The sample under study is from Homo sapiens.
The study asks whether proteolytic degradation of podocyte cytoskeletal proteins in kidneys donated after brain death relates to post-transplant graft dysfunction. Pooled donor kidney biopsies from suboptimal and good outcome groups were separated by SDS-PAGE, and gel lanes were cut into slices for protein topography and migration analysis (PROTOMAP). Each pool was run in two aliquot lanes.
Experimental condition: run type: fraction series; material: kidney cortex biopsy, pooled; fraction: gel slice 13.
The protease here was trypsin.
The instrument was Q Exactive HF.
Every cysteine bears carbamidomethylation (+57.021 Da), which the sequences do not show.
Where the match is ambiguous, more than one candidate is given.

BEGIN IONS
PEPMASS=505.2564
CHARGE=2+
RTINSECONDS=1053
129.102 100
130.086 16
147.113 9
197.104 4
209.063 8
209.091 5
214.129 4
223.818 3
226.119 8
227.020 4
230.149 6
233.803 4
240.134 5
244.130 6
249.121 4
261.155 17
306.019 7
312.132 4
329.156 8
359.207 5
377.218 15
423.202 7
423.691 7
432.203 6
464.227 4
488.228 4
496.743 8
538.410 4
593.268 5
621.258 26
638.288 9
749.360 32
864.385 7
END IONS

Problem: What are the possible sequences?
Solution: GRDYEKNK, 98%

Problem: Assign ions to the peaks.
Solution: 129.102: y1-H2O | 130.086: y1-NH3 | 147.113: y1 | 197.104: b2-NH3 | 214.129: b2 | 244.130: y2-NH3 | 261.155: y2 | 312.132: b3-NH3 | 329.156: b3 | 423.202: b7-H2O++ | 423.691: b7-NH3++ | 432.203: b7++ | 496.743: parent-NH3++ | 593.268: a5 | 621.258: b5 | 749.360: b6